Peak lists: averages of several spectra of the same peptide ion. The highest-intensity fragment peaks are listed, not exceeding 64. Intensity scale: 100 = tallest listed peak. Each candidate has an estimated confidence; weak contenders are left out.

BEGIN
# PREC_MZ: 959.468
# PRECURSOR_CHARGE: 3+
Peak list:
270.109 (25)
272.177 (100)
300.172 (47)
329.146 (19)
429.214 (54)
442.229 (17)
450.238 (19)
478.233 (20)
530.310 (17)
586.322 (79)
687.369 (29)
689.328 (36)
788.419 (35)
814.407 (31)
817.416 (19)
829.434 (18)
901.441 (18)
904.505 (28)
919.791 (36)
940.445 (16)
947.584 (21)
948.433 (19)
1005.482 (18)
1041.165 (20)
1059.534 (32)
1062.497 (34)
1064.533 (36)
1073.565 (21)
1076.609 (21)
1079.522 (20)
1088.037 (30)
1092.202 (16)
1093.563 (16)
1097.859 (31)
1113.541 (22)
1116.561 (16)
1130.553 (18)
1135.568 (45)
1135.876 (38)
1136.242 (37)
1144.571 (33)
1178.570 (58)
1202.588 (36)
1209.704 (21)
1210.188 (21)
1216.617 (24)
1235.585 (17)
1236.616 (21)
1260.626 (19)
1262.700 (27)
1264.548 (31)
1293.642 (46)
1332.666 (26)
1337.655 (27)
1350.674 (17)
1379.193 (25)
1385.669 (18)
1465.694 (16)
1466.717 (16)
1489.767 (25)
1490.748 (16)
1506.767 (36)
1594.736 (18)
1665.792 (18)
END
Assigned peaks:
329.146,b(3)
442.229,b(4)
530.310,y(4)
904.505,y(8)
1064.533,y(9)
1135.568,y(10)
1236.616,y(11)
1293.642,y(12)
1489.767,y(14)
1490.748,y(14) isotope
Best hit: QAELPASAEFIN(deam)N(deam)PVGTAC(cam)GFAVQLNR
Confidence: 90%
PTMs: deamidation on N12, deamidation on N13 and carbamidomethylation on C19
Chemical formula: C125H194N34O42S
Bonds covered: 9 of 26
Source protein: NMN amidohydrolase-like protein YfaY (yfaY, P77808)
Protein positions: 118-144
Organism: Escherichia coli

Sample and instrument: Origin (species): Escherichia coli. Tandem mass spectra were obtained by HCD.